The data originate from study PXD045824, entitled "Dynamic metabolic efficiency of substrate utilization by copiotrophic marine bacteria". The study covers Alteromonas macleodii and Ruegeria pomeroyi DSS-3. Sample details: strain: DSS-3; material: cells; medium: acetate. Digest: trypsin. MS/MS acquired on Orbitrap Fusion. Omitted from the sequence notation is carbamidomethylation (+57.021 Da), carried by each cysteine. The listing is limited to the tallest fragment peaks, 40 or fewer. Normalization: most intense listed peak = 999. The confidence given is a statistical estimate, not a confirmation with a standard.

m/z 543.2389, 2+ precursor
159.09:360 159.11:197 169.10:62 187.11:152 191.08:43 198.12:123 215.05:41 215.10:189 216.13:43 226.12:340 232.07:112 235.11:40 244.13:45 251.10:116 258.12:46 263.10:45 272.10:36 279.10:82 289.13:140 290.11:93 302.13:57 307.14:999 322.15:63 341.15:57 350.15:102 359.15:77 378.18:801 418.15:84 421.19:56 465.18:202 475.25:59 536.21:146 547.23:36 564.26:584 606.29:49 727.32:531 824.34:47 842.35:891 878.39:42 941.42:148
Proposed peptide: GSVDYWACK
Probability: 99%
Precursor error: -1.4 ppm
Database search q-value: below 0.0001
Protein: Large ribosomal subunit protein uL16 (rplP, Q5LW55)
Annotation: 159.09 -> immonium W, 159.11 -> SV-CO internal, 169.10 -> SV-H2O internal, 187.11 -> SV internal, 215.10 -> VD internal, 216.13 -> a3+, 226.12 -> b3-H2O+, 232.07 -> AC internal, 244.13 -> b3+, 251.10 -> DY-CO internal, 258.12 -> WA internal, 279.10 -> DY internal, 289.13 -> y2-H2O+, 290.11 -> y2-NH3+, 302.13 -> SVD internal, 307.14 -> y2+, 322.15 -> YW-CO internal, 341.15 -> b4-H2O+, 350.15 -> YW internal, 359.15 -> b4+, 378.18 -> y3+, 418.15 -> WAC internal, 421.19 -> YWA internal, 465.18 -> DYW internal, 536.21 -> DYWA internal, 547.23 -> y4-NH3+, 564.26 -> y4+, 727.32 -> y5+, 824.34 -> y6-H2O+, 842.35 -> y6+, 941.42 -> y7+